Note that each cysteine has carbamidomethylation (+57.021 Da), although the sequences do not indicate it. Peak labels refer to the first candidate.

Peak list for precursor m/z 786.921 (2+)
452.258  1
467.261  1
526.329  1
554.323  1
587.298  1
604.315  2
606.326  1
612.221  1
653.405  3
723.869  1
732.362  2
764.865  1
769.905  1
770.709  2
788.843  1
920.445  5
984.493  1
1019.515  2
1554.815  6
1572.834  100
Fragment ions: y7+ = 920.445, y8+ +V = 1019.515, b5+ = 554.323, b6+ +V = 653.405, precursor+ = 1572.834
Hits: {"KSPQIVMCMPLLR": "60%"}

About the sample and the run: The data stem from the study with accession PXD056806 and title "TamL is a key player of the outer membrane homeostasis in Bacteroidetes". Sample source (organism): Flavobacterium johnsoniae. Conditions of this sample: medium: CYE medium. The proteins underwent trypsin digestion. Data acquired on timsTOF Pro.